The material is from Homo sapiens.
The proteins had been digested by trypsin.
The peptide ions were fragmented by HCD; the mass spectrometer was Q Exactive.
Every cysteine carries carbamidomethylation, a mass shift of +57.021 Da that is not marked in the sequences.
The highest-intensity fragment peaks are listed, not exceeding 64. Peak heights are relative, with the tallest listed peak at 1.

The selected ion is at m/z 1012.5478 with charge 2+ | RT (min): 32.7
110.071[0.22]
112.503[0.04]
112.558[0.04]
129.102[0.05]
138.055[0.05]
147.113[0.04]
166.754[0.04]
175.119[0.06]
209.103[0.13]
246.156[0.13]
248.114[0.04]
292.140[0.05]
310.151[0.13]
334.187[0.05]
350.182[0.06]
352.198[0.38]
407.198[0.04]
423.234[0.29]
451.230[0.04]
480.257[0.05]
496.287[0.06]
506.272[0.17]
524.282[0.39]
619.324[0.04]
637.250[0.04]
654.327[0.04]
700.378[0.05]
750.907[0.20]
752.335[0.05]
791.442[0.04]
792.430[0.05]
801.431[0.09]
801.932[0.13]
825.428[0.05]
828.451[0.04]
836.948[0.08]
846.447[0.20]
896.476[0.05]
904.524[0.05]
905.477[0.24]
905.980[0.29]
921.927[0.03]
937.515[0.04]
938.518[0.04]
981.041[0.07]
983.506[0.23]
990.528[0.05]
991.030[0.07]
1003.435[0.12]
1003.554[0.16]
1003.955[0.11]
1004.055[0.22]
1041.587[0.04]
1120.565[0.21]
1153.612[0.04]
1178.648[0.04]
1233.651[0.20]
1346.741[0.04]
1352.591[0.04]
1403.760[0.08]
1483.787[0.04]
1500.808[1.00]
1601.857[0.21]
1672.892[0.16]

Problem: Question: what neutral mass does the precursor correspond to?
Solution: Evaluating 2 × (m/z − 1.00728) gives 2023.081 Da.

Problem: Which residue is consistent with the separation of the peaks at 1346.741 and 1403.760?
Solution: The separation is 57.019, consistent with glycine (G) at residue mass 57.021.

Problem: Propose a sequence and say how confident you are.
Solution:
  TLHATPGILHHGGILMEAR (confidence 99%)

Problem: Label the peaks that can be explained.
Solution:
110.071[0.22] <imm H>
112.503[0.04] <n/a>
112.558[0.04] <n/a>
129.102[0.05] <n/a>
138.055[0.05] <n/a>
147.113[0.04] <n/a>
166.754[0.04] <n/a>
175.119[0.06] <y1>
209.103[0.13] <int HA>
246.156[0.13] <y2>
248.114[0.04] <n/a>
292.140[0.05] <int HAT-H2O>
310.151[0.13] <int HAT>
334.187[0.05] <b3-H2O>
350.182[0.06] <n/a>
352.198[0.38] <b3>
407.198[0.04] <n/a>
423.234[0.29] <b4>
451.230[0.04] <n/a>
480.257[0.05] <n/a>
496.287[0.06] <a5>
506.272[0.17] <b5-H2O>
524.282[0.39] <b5>
619.324[0.04] <y5>
637.250[0.04] <n/a>
654.327[0.04] <n/a>
700.378[0.05] <n/a>
750.907[0.20] <y14(2+)>
752.335[0.05] <n/a>
791.442[0.04] <b8>
792.430[0.05] <y15-H2O(2+)>
801.431[0.09] <y15(2+)>
801.932[0.13] <y15(2+) M+1>
825.428[0.05] <n/a>
828.451[0.04] <n/a>
836.948[0.08] <y16(2+)>
846.447[0.20] <y8>
896.476[0.05] <y17-H2O(2+)>
904.524[0.05] <b9>
905.477[0.24] <y17(2+)>
905.980[0.29] <y17(2+) M+1>
921.927[0.03] <n/a>
937.515[0.04] <n/a>
938.518[0.04] <n/a>
981.041[0.07] <n/a>
983.506[0.23] <y9>
990.528[0.05] <n/a>
991.030[0.07] <n/a>
1003.435[0.12] <n/a>
1003.554[0.16] <n/a>
1003.955[0.11] <n/a>
1004.055[0.22] <n/a>
1041.587[0.04] <b10>
1120.565[0.21] <y10>
1153.612[0.04] <n/a>
1178.648[0.04] <b11>
1233.651[0.20] <y11>
1346.741[0.04] <y12>
1352.591[0.04] <n/a>
1403.760[0.08] <y13>
1483.787[0.04] <y14-NH3>
1500.808[1.00] <y14>
1601.857[0.21] <y15>
1672.892[0.16] <y16>

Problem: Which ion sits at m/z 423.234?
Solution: m/z 423.234 is labelled b4, which refers to the first 4 residues (TLHA), charge 1+.